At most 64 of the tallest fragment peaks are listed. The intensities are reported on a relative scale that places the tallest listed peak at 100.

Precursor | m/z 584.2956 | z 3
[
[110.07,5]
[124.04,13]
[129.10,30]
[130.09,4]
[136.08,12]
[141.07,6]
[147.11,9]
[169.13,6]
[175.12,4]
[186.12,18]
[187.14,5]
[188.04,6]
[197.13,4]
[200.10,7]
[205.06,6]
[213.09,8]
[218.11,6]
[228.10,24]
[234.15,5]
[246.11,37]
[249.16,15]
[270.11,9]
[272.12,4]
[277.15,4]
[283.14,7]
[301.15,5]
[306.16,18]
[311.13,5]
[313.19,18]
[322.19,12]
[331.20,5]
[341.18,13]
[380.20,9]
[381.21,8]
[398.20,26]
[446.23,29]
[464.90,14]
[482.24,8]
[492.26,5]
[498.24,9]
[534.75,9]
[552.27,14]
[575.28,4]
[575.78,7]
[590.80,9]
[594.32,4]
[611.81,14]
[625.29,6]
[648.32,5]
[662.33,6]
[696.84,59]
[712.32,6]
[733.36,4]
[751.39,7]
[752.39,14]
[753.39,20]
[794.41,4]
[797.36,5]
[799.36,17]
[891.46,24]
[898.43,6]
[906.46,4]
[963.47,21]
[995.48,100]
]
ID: SGTLPDGKPVSSSSEFR
Match confidence: very high, 99%
PTMs: none | Formula: C74H119N21O28 | Theoretical neutral mass: 1749.8533 Da | Error: +6.6 ppm | Backbone bonds with an ion: 11 of 16 | Neutral mass: 1749.865 Da | Cleavage: one end was not made by the enzyme
Annotation: 169.13 internal PV-CO, 175.12 y_1+, 186.12 internal GK, 197.13 internal PV, 213.09 internal PD, 218.11 a_3+, 228.10 b_3-H2O+, 246.11 b_3+, 270.11 internal PDG, 301.15 internal DGK, 322.19 y_2+, 341.18 b_4-H2O+, 398.20 internal PDGK, 498.24 y_9++, 590.80 y_11++, 594.32 internal PDGKPV, 625.29 y_5+, 648.32 y_12++, 696.84 y_13++, 712.32 y_6+, 753.39 y_14++, 799.36 y_7+, 898.43 y_8+, 995.48 y_9+

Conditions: Species in the dataset: Cellulophaga lytica and Pseudosulfitobacter pseudonitzschiae. Proteins were digested with trypsin. MS2 spectra: HCD, acquired on Orbitrap Exploris 480.